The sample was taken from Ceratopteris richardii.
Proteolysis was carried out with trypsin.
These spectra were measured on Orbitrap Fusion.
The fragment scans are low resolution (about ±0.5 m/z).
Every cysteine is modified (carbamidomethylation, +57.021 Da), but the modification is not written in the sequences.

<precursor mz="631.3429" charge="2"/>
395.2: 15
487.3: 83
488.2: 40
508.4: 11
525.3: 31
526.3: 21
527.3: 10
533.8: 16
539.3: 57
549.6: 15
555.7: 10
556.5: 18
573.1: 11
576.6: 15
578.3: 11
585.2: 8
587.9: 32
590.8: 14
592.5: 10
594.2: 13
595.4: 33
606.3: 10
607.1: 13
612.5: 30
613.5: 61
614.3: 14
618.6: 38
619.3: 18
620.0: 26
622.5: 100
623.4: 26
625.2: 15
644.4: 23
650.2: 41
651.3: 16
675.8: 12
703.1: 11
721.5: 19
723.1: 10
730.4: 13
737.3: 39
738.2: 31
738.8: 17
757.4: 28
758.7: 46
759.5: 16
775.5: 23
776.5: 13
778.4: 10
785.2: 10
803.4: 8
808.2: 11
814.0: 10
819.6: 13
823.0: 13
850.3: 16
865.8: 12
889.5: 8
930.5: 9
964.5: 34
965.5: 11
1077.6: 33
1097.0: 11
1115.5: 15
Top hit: AILNLSYPDQK
Match confidence: 99%
Modifications: none
Calculated monoisotopic mass: 1260.6714 Da
Precursor mass error: -0.1 ppm
Bonds covered: 7 of 10
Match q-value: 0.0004
Order taken from the database: A1-I2, P8-Q10
Fragment annotation: 395.2 is b4-NH3; 487.3 is y4; 525.3 is b5; 539.3 is y9²⁺; 612.5 is b6; 622.5 is precursor-H2O²⁺; 650.2 is y5; 651.3 is y5 M+1; 737.3 is y6; 757.4 is b7-H2O; 775.5 is b7; 776.5 is b7 M+1; 850.3 is y7; 964.5 is y8; 965.5 is y8 M+1; 1077.6 is y9; 1115.5 is b10